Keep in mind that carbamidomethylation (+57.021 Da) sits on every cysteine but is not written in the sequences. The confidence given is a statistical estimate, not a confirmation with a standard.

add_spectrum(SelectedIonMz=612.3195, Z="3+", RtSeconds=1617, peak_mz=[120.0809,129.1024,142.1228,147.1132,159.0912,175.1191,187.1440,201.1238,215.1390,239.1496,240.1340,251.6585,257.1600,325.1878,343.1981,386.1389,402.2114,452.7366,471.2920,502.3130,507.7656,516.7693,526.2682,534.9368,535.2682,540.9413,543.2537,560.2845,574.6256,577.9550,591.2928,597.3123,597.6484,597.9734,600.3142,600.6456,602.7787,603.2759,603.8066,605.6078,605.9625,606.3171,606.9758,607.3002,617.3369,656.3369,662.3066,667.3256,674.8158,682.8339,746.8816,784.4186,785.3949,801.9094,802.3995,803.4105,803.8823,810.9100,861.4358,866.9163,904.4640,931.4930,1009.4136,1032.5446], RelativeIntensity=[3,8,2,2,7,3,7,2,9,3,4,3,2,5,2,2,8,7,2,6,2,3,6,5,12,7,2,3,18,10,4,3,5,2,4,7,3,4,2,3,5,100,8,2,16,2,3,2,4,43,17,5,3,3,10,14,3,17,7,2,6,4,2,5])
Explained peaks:
120.0809	imm. F
159.0912	imm. W
175.1191	y1
187.1440	a2
215.1390	b2
251.6585	y4²⁺
257.1600	internal QK
325.1878	b3-H2O
343.1981	b3
402.2114	y6²⁺
452.7366	y7²⁺
471.2920	b4
502.3130	y4
507.7656	b9-H2O²⁺
516.7693	b9²⁺
526.2682	y8²⁺
540.9413	y13³⁺
574.6256	y14³⁺
600.3142	y5-NH3
606.3171	p-H2O³⁺
617.3369	y5
667.3256	b11²⁺
682.8339	y11²⁺
746.8816	y12²⁺
784.4186	b7
801.9094	y13-H2O²⁺
802.3995	y13-NH3²⁺
803.4105	y6
810.9100	y13²⁺
861.4358	y14²⁺
904.4640	y7
931.4930	b8
1032.5446	b9
Shortlist: {"LTQKPSEFTWDAQKR": "99%"}
Molecular formula: C82H127N23O25
Monoisotopic mass: 1833.9373 Da
Intensity explained: 74%
Precursor neutral mass: 1833.937 Da
Residues the ladder does not order: P5-E7, A12-K14

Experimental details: Experimental condition: run type: standard. Fragmentation mode: HCD. The sample consists of synthetic peptides.